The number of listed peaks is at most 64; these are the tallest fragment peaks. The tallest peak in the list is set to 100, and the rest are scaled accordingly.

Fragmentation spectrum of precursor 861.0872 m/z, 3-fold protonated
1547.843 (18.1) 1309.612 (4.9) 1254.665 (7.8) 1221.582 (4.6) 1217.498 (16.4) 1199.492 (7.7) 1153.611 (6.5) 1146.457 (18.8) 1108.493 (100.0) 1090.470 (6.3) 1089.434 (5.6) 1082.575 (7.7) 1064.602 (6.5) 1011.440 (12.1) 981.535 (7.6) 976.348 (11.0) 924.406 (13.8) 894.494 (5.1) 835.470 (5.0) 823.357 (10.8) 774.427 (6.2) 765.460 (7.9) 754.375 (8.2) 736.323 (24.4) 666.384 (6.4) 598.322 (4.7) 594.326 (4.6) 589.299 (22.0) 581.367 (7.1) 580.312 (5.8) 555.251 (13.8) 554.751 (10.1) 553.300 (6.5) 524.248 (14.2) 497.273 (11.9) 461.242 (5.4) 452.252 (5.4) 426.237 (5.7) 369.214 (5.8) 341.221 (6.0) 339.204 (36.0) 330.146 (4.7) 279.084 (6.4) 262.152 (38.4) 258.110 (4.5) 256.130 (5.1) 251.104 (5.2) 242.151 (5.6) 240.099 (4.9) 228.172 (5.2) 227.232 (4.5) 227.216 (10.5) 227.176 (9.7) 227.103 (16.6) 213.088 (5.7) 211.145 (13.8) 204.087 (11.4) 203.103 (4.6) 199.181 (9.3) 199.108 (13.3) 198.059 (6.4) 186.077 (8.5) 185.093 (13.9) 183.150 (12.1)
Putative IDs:
* YSPLQPSALQTSSLPSTSPDFDSR [very likely, 90%]
Modifications: none | Calculated monoisotopic mass: 2580.2344 Da | Error: +2.1 ppm | Cleavages seen: 11 of 23 | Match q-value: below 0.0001 | From protein: Eukaryotic translation initiation factor 4 gamma 3 isoform X1 (eif4g3b, A0AC58IL91) | Location: 1249-1272 | Taxon: Danio rerio | Observed mass: 2580.240 Da | Order not shown by the fragments: Y1-S2, P3-L4, P6-S13, P19-D20, F21-D22, S23-R24
Assignments: 262.152 is y2 +SR | 524.248 is y4 +FD | 736.323 is y6 +PD | 823.357 is y7 +S | 924.406 is y8 +T | 1011.440 is y9 +S | 1108.493 is y10 +P | 554.751 is y10(2+) | 1221.582 is y11 +L | 251.104 is b2 +YS | 461.242 is b4 +PL | 589.299 is b5 +Q | 1090.470 is y10-H2O | 330.146 is b3-H2O | 256.130 is internal-PSA | 339.204 is internal-PLQ | 369.214 is internal-PSAL | 426.237 is internal-SPLQ | 497.273 is internal-PSALQ | 594.326 is internal-PLQPSA | 598.322 is internal-PSALQT | 555.251 is y10(2+) 13C

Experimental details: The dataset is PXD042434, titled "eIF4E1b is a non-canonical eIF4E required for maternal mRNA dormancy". Species: Danio rerio. Digestion was done with trypsin. MS2 fragmentation method: HCD.